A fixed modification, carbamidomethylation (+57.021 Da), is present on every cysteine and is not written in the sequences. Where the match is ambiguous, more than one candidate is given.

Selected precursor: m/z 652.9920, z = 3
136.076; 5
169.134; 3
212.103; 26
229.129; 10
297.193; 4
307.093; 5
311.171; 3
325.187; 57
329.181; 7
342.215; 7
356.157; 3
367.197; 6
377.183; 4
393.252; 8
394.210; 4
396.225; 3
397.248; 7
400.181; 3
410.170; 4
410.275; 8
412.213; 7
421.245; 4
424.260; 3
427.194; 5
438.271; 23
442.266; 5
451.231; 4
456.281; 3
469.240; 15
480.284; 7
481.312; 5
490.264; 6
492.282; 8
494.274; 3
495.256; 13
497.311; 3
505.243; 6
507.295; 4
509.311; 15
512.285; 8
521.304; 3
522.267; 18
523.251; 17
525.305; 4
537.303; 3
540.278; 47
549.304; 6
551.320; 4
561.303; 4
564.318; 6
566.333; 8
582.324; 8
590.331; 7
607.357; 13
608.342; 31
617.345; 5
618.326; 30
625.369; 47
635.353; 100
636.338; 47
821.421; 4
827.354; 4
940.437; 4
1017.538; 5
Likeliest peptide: no reliable match
Observed mass: 1955.954 Da

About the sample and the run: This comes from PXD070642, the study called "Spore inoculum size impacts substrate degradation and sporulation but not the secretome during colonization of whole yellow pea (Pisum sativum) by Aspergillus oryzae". Organisms in this study: Lathyrus oleraceus and Aspergillus oryzae RIB40. Recorded for this sample: material: aqueous extract of colonized pea; time: 7 days; medium: whole yellow pea (solid-state fermentation). Digestion enzyme: trypsin. MS used: Orbitrap Exploris 480.